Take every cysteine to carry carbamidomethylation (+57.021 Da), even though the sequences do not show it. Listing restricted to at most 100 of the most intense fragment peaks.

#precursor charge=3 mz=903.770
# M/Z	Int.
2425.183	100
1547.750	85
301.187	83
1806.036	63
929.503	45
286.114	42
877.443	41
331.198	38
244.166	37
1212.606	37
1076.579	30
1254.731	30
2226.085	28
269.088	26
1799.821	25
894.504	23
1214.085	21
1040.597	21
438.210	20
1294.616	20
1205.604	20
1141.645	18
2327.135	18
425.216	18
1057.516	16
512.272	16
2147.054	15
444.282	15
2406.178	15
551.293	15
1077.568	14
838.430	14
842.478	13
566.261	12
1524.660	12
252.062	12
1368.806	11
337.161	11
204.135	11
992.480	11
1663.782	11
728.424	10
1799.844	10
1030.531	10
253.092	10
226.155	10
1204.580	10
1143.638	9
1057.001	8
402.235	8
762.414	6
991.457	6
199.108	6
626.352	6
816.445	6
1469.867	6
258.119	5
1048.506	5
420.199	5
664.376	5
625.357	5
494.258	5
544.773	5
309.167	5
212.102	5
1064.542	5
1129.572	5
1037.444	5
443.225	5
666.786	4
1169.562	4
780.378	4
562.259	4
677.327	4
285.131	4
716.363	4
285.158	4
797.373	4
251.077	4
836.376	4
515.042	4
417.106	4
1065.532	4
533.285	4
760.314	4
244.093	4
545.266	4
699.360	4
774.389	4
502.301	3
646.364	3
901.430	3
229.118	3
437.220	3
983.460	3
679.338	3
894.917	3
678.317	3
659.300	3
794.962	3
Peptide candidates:
#1 NGNPTIEAIHDPNMEFSNGNILSPK (prob. 0.99)
Mods: none; Molecular formula: C116H181N33O40S; Calculated monoisotopic mass: 2708.2864 Da; Bonds covered: 16 of 24; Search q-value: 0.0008; Source protein: Metalloendopeptidase (NEMVEDRAFT_v1g92285, A7RSP5); Position in protein: 141-165; Protein's organism: Nematostella vectensis; Neutral mass: 2708.288 Da; Stretches of unproven order: N1-N3, H10-D11, P12-M14, G19-I21, P24-K25
Explained peaks: y(2)-H2O+ (226.155) | y(2)+ (244.166) | a(3)+ (258.119) | b(3)-NH3+ (269.088) | internal-GNI (285.158) | b(3)+ (286.114) | y(3)+ (331.198) | y(4)+ (444.282) | internal-PTIEA (512.272) | internal-PTIEAI (625.357) | b(13)-H2O++ (678.317) | y(7)+ (728.424) | y(14)++ (774.389) | b(8)+ (797.373) | y(8)+ (842.478) | y(9)+ (929.503) | y(18)-H2O++ (983.460) | b(18)++ (991.457) | y(18)++ (992.480) | y(19)-NH3++ (1048.506) | y(19)++ (1057.001) | y(10)+ (1076.579) | y(11)+ (1205.604) | y(22)++ (1212.606) | y(14)+ (1547.750) | y(16)+ (1799.844) | y(20)+ (2226.085) | y(21)+ (2327.135) | y(22)-H2O+ (2406.178)

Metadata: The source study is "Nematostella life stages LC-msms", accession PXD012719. The specimen is from Nematostella vectensis. The proteins underwent trypsin digestion. Acquisition was done on Q Exactive. Fragment m/z values are singly charged equivalents where a charge could be assigned, and as recorded otherwise.